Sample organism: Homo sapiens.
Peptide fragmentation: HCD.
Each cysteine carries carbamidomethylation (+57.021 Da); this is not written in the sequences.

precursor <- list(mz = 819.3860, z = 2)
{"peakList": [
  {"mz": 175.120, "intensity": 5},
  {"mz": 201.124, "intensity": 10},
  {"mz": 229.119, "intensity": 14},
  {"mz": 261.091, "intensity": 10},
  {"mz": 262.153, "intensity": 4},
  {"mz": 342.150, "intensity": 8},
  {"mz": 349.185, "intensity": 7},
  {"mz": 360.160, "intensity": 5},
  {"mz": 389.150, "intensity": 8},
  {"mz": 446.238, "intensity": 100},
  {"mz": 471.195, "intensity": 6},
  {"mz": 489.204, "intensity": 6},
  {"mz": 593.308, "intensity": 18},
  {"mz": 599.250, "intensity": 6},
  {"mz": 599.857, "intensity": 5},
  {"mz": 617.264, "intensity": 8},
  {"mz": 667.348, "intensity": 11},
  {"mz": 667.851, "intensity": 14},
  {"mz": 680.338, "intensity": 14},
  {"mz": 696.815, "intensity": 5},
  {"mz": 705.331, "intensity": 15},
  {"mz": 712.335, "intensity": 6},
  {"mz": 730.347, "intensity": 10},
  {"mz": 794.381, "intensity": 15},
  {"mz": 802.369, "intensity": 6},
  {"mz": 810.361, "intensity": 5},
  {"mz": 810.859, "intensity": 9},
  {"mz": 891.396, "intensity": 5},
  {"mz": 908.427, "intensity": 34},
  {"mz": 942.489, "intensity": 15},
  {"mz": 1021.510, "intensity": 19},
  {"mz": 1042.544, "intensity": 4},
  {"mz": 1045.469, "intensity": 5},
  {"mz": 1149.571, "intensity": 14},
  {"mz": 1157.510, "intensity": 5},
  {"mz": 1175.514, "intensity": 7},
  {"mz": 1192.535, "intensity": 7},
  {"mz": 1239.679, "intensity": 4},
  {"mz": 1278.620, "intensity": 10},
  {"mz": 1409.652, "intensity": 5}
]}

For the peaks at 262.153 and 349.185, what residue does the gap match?
The gap amounts to 87.032; the matching residue is serine (S) at residue mass 87.032.

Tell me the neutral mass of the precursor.
1636.757 Da, i.e. (m/z − 1.00728) × 2.

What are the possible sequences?
EVMEQLNNSFPSSR
Confidence: confident, 99%

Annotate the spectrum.
175.120 (y1); 262.153 (y2); 349.185 (y3); 446.238 (y4); 593.308 (y5); 680.338 (y6); 794.381 (y7); 908.427 (y8); 1021.510 (y9); 1149.571 (y10); 1278.620 (y11); 1409.652 (y12); 705.331 (y12 2+); 229.119 (b2); 360.160 (b3); 489.204 (b4); 617.264 (b5); 730.347 (b6); 1045.469 (b9); 1192.535 (b10); 891.396 (y8-NH3); 696.815 (y12-NH3 2+); 342.150 (b3-H2O); 471.195 (b4-H2O); 599.250 (b5-H2O); 712.335 (b6-H2O); 1175.514 (b10-NH3); 201.124 (a2); 261.091 (internal ME); 389.150 (internal MEQ)

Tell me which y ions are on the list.
y1, y2, y3, y4, y5, y6, y7, y8, y9, y10, y11 and y12.

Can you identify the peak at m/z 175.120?
You are looking at y1 at m/z 175.120, which corresponds to the last residue (R), charge 1+.

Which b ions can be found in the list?
b2, b3, b4, b5, b6, b9 and b10.

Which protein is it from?
Dystrophin (DMD, P11532), residues 3658 to 3671.